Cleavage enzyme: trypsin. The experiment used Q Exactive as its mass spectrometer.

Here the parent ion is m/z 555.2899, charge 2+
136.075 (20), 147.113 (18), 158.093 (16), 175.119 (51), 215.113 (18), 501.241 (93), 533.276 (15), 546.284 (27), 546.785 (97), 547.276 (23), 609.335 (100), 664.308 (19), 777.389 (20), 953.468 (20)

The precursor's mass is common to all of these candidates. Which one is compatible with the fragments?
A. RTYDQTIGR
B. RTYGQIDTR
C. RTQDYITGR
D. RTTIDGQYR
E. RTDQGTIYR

The answer is C. How many b and y ions does each candidate match? 3 for A, 2 for B, 6 for C, 2 for D and 4 for E.

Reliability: 0.99
Ions assigned:
- 175.119: y1+
- 609.335: y5+
- 953.468: y8+
- 501.241: b4+
- 664.308: b5+
- 777.389: b6+
- 158.093: y1-NH3+
- 215.113: y2-NH3+
- 546.284: prec-H2O++
- 136.075: immonium Y